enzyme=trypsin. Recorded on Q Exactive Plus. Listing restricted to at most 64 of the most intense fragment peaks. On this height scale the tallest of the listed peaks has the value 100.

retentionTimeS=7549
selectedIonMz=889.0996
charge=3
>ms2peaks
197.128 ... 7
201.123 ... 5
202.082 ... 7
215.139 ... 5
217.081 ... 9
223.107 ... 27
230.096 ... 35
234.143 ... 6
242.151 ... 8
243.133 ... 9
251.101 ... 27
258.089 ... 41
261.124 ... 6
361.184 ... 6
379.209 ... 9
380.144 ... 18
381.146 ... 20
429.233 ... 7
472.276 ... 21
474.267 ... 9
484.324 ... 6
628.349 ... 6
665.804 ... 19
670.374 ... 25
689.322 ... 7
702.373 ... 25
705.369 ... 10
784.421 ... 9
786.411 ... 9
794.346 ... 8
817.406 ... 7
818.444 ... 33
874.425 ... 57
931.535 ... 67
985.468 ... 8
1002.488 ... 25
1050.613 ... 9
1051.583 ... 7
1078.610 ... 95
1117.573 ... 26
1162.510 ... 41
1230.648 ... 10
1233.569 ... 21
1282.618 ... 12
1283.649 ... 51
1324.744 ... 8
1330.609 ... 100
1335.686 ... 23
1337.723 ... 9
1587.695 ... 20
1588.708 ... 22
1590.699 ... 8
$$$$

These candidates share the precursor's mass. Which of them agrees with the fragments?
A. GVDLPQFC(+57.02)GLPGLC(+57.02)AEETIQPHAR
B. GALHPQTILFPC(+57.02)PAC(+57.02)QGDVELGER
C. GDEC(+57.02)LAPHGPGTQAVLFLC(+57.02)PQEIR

B
Ion types: b and y; matched: 0 for A, 19 for B and 0 for C.

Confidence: near certain
Assigned peaks:
- 197.128: int. TI-H2O
- 215.139: int. TI
- 230.096: int. PC(+57.02)-CO
- 242.151: b3+
- 243.133: int. EL
- 258.089: int. PC(+57.02)
- 361.184: y3+
- 379.209: b4+
- 474.267: y4+
- 665.804: y12++
- 702.373: y6+
- 705.369: b7+
- 794.346: y14++
- 817.406: y7+
- 818.444: b8+
- 874.425: y8+
- 931.535: b9+
- 985.468: y9-NH3+
- 1002.488: y9+
- 1050.613: a10+
- 1078.610: b10+
- 1162.510: y10+
- 1233.569: y11+
- 1330.609: y12+
- 1335.686: b12+
- 1587.695: y14+
- 1588.708: y14+ M+1